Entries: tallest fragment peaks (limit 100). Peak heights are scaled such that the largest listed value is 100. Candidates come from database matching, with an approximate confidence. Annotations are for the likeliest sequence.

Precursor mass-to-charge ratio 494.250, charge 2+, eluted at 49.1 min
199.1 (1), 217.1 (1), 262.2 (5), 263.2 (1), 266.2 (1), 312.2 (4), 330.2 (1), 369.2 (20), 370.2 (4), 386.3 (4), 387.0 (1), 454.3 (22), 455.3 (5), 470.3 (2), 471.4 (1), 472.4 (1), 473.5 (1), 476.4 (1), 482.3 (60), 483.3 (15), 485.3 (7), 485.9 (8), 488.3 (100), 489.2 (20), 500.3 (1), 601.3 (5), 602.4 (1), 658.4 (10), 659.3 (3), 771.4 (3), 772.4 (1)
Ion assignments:
262.2,y2
312.2,b3-H2O
369.2,b4-H2O
386.3,y7++
482.3,b5-H2O
483.3,b5-H2O M+1
485.3,p-H2O++
488.3,y4
489.2,y4 M+1
500.3,b5
601.3,y5
602.4,y5 M+1
658.4,y6
659.3,y6 M+1
771.4,y7
772.4,y7 M+1
Likeliest peptide: ESLGLPEDK - almost certain
Molecular formula: C42H70N10O17
Backbone bonds with an ion: 5 of 8
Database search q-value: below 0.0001
Protein: Transketolase (AB1Y20_001619, A0AB34K965)
Residues: 319-327
Taxon: Prymnesium parvum

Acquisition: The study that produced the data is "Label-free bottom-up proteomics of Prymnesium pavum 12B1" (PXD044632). Source species: Prymnesium parvum. Sample conditions: strain: 12B1; material: lyophilized cell pellet; extract: tryptic peptides (urea/SDS lysate). enzyme=trypsin. Spectra from Orbitrap Fusion, fragmentation method CID. Fragments were measured at unit resolution, so match them within 0.5 m/z.